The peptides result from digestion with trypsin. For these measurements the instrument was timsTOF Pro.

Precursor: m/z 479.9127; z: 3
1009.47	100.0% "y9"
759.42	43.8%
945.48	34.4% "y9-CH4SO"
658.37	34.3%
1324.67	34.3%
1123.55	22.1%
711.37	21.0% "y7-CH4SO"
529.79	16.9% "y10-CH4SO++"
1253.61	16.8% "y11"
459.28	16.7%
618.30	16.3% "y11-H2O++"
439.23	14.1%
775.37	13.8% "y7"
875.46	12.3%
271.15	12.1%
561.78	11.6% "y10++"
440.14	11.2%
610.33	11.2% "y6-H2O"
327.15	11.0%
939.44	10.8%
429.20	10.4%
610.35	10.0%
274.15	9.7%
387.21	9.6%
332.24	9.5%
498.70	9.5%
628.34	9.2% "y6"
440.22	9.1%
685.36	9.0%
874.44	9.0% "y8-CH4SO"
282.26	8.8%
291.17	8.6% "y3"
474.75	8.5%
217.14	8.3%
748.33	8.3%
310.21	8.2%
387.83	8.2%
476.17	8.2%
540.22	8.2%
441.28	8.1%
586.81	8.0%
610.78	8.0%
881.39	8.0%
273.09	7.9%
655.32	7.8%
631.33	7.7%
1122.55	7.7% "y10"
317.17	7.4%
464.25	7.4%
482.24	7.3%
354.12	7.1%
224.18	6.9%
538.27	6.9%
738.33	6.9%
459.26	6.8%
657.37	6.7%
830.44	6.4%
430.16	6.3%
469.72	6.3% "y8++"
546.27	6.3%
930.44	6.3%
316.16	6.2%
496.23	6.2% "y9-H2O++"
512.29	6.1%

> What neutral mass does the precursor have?
1436.716 Da, from (m/z − 1.00728) × 3.

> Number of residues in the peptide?
The peptide is 13 residues long.

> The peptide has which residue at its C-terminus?
Lysine, i.e. K.

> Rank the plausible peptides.
IAMIAYM(+15.99)HSLGSK - 99%

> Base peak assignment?
Peak at m/z 1009.47, assigned y9: the last 9 residues (AYMHSLGSK), charge 1+.

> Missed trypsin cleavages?
It has none.